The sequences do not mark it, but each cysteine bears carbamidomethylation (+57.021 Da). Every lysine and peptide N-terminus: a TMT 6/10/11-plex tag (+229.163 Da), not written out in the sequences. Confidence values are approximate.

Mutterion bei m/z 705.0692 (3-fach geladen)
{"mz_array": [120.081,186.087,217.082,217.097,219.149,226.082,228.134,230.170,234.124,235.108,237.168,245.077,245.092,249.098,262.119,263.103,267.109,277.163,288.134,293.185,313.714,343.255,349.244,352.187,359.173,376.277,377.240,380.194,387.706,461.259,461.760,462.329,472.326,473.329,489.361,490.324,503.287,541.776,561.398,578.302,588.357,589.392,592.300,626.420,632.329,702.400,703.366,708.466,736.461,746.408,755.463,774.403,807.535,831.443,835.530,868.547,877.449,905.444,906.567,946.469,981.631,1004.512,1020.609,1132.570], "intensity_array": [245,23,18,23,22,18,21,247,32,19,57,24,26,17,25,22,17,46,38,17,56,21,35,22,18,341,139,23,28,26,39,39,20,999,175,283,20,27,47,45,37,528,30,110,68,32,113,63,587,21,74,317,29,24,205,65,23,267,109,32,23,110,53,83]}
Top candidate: LCEAAMVQILEHLK (prob. 0.99)
Mass error: +0.8 ppm
Cleavages seen: 13 of 13
Precursor neutral mass: 2112.186 Da
Order taken from the database: none
Interpreted peaks: 230.170 cleaved tag, 313.714 y3²⁺, 343.255 b1, 359.173 MVQ internal, 376.277 y1, 380.194 LEH internal, 489.361 y2, 503.287 b2, 626.420 y3, 632.329 b3, 703.366 b4, 746.408 a5, 755.463 y4, 774.403 b5, 868.547 y5, 877.449 a6, 905.444 b6, 981.631 y6, 1004.512 b7, 1132.570 b8
Further peaks fit a co-eluting peptide: FLVFVANFDENDPK (3+), giving 473.329 y2, 490.324 b2, 588.357 y3, 589.392 b3, 702.400 y4, 736.461 b4, 831.443 y5, 835.530 b5, 906.567 b6, 946.469 y6, 1020.609 b7

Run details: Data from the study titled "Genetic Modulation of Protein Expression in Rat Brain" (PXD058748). Sampled organism(s): Rattus norvegicus. Protease used: trypsin. Precursors were fragmented using HCD; instrument: Orbitrap Fusion.